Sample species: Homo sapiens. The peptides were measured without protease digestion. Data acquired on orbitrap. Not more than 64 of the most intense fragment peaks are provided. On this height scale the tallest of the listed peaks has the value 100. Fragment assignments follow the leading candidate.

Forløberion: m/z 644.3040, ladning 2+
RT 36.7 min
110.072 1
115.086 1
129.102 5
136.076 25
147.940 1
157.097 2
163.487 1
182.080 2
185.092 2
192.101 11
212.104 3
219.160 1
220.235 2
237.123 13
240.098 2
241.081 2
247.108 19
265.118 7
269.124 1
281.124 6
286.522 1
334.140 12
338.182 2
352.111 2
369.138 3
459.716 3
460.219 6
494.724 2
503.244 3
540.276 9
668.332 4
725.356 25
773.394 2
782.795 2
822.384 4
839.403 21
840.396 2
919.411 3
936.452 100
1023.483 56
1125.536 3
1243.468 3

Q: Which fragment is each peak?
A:
mz,ion
182.08,y1 +Y
338.18,y2 +R
540.28,y4 +TT
668.33,y5 +Q
725.36,y6 +G
839.40,y7 +N
936.45,y8 +P
1023.48,y9 +S
265.12,b2 +YT
460.22,y8-NH3++
503.24,y9-H2O++
247.11,b2-H2O
334.14,b3-H2O
237.12,a2
157.10,int. SP-CO
185.09,int. SP
212.10,int. PN
269.12,int. PNG
136.08,imm. Y

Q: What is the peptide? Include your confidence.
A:
* YTSPNGQTTRY, probability 99%

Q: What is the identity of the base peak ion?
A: At m/z 936.452 the ion is y8, which denotes the last 8 residues (PNGQTTRY), charge 1+.